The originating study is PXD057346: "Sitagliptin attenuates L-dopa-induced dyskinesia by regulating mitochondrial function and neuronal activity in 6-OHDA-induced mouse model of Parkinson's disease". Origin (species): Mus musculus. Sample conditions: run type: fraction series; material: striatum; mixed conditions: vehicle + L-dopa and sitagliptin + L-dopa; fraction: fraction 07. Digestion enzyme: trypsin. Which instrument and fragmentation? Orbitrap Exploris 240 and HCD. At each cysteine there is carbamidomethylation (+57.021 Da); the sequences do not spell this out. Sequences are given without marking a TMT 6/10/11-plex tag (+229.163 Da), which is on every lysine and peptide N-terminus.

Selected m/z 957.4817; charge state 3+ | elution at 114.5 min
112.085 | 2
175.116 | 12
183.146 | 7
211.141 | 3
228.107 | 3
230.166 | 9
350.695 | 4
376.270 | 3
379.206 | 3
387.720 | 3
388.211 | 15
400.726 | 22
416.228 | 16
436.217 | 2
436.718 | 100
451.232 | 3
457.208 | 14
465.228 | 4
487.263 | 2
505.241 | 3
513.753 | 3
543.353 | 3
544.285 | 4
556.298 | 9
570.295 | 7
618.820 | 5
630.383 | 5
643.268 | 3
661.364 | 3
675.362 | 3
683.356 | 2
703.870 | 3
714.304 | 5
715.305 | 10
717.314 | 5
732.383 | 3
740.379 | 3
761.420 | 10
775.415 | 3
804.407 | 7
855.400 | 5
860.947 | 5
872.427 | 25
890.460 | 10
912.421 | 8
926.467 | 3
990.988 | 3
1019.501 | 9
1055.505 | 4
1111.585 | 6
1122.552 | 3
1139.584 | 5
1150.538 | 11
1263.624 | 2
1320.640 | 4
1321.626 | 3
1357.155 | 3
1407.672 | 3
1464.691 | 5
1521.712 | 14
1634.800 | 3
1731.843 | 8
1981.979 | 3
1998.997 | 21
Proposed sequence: ADAGRGN(deam)GPLPLGGSGLMEEMSALLAR
Est. probability: 99%
PTMs: deamidation on N7; Formula: C118[13C]4H205N34[15N]O40S2; Mass error: -13.8 ppm; Bond coverage: 22 of 26; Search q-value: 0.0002; Protein match: Protein enabled homolog (Enah, Q03173); Position in protein: 660-686; Taxon: Mus musculus; Order not fixed by the main ion series: A1-D2, A23-A26
Peak annotations:
112.085,imm. R-NH3
175.116,y1
183.146,int. PL-CO
211.141,int. PL
230.166,cleaved tag
350.695,b5(2+)
379.206,b6(2+)
416.228,b2
436.718,b7(2+)
465.228,b8(2+)
487.263,b3
505.241,b9-NH3(2+)
513.753,b9(2+)
543.353,y5
544.285,b4
570.295,b10(2+)
618.820,b11(2+)
630.383,y6
675.362,b12(2+)
683.356,b5-NH3
703.870,b13(2+)
732.383,b14(2+)
740.379,b6-NH3
761.420,y7
804.407,b16(2+)
855.400,b7-NH3
860.947,b17(2+)
872.427,b7
890.460,y8
912.421,b8-NH3
926.467,b18(2+)
990.988,b19(2+)
1019.501,y9
1055.505,b20(2+)
1111.585,a10
1122.552,b10-NH3
1139.584,b10
1150.538,y10
1263.624,y11
1320.640,y12
1407.672,y13
1464.691,y14
1521.712,y15
1634.800,y16
1731.843,y17
1981.979,y20-NH3
1998.997,y20